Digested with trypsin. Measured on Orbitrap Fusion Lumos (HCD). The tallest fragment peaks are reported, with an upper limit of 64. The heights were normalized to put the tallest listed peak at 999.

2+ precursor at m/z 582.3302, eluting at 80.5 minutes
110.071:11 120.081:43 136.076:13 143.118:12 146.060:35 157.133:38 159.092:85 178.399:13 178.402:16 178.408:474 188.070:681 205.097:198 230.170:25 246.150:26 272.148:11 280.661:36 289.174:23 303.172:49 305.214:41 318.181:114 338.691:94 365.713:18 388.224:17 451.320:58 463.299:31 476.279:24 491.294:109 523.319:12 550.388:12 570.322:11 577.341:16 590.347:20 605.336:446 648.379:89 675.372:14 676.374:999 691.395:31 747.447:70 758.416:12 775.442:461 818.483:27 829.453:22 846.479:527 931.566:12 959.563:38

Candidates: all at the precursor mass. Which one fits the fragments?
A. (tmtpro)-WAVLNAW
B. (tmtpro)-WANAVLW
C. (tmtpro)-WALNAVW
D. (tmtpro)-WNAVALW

Chosen: D ((tmtpro)-WNAVALW). b and y ions matched in the spectrum: 3 for A, 6 for B, 3 for C and 8 for D.

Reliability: almost certain, 99%
Peak labels: 205.097 (y1) | 318.181 (y2) | 491.294 (b1) | 605.336 (b2) | 676.374 (b3) | 775.442 (b4) | 846.479 (b5) | 959.563 (b6) | 758.416 (b4-NH3) | 829.453 (b5-NH3) | 463.299 (a1) | 577.341 (a2) | 648.379 (a3) | 747.447 (a4) | 818.483 (a5) | 931.566 (a6) | 159.092 (imm. W) | 305.214 (intact tag)